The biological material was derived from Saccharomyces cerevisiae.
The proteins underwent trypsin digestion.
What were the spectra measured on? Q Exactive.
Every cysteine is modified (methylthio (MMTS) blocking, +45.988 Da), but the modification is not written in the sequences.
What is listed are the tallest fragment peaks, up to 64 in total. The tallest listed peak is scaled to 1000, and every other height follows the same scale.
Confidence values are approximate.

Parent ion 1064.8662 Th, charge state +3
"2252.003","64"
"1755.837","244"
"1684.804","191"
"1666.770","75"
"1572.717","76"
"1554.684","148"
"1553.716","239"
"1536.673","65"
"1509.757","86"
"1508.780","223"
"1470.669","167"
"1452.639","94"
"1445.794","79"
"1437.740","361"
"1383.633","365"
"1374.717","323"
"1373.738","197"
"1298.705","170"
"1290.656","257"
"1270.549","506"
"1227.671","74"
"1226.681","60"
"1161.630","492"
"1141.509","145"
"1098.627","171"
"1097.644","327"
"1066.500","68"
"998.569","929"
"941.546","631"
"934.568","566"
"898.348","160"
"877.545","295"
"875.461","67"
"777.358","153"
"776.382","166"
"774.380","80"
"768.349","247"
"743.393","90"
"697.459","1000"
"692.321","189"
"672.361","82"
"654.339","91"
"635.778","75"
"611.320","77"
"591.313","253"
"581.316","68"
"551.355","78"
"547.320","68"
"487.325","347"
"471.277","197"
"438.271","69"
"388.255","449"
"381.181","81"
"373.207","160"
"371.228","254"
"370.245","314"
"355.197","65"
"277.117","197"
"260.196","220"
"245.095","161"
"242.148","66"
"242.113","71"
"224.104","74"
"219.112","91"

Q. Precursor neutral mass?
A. 3191.577 Da, where the mass equals 3 times (m/z − 1.00728).

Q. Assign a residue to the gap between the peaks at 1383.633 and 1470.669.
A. Subtraction gives 87.036, which matches the residue mass of serine (S) (87.032).

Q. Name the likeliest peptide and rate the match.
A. {"GTTLINSSHDDELSTLAFEYGPM[Oxidation]PLVQIK": 0.99}

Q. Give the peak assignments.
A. y2 = 260.20, y3 = 388.26, y4 = 487.33, y6 = 697.46, y8 = 941.55, y8++ = 471.28, y9 = 998.57, y10 = 1161.63, y10++ = 581.32, y12 = 1437.74, y13 = 1508.78, b4 = 373.21, b11 = 1141.51, b12 = 1270.55, b12++ = 635.78, b13 = 1383.63, b13++ = 692.32, b14 = 1470.67, b16 = 1684.80, b17 = 1755.84, y3-H2O = 370.25, y3-NH3 = 371.23, y8-CH4SO = 877.55, y9-CH4SO = 934.57, y11-CH4SO = 1226.68, y12-CH4SO = 1373.74, b3-H2O = 242.11, b4-H2O = 355.20, b15-H2O = 1553.72, b15-NH3 = 1554.68, b15-H2O++ = 777.36, int(AF) = 219.11, int(QI) = 242.15, int(PM[Oxidation]) = 245.10, int(FE) = 277.12, int(PLVQ) = 438.27, int(PLVQI) = 551.36

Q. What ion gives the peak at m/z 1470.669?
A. Identity of m/z 1470.669: b14 - the first 14 residues (GTTLINSSHDDELS), charge 1+.

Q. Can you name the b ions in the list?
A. b4, b11, b12, b13, b14, b16 and b17.

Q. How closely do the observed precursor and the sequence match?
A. Computed m/z 1064.8638, giving +2.2 ppm error.